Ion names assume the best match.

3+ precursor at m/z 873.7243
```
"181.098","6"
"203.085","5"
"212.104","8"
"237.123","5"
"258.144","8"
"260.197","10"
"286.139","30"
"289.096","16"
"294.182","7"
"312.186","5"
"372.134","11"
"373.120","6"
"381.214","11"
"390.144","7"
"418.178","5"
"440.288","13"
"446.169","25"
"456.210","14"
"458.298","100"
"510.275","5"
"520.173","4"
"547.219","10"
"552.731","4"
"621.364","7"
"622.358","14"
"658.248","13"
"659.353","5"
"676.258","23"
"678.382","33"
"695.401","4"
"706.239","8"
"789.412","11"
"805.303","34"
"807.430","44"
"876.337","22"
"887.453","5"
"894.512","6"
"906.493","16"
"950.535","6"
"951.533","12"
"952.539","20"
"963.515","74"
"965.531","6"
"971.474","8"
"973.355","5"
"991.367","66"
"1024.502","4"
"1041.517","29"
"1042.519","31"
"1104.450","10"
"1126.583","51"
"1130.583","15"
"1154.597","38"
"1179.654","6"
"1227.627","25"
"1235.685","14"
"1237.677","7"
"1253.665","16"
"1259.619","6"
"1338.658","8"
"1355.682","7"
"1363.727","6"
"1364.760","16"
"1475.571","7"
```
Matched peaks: a2 at 258.144, y2 at 260.197, b2 at 286.139, int C(+57.02)Q at 289.096, int C(+57.02)QT-H2O at 372.134, int C(+57.02)QT at 390.144, a3 at 418.178, y4-H2O at 440.288, b3 at 446.169, y4 at 458.298, int C(+57.02)TEE at 520.173, b4 at 547.219, y5 at 621.364, b5-H2O at 658.248, b5 at 676.258, y6 at 678.382, y7-H2O at 789.412, b6 at 805.303, y7 at 807.430, b7 at 876.337, y8 at 906.493, y9 at 963.515, b8-H2O at 973.355, b8 at 991.367, b9 at 1104.450, y10 at 1126.583, y11 at 1227.627, y12-NH3 at 1338.658, y12 at 1355.682, b12-H2O at 1475.571
Match: (+57.02)-IDC(+57.02)TEEADLC(+57.02)QTYGVEGYPTLK
Conf.: 70%
Lower-ranked matches: something else - 30%

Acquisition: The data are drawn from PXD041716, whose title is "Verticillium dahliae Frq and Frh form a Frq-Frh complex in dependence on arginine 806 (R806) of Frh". The specimen is from Verticillium dahliae JR2. Sample details: strain: JR2; material: mycelium; medium: simulated xylem medium; time: 2 days; extract: GFP pull-down eluate. Proteins were cut into peptides with trypsin. Data acquired on Q Exactive HF. Charge deconvolution was applied to those fragments whose charge was readable.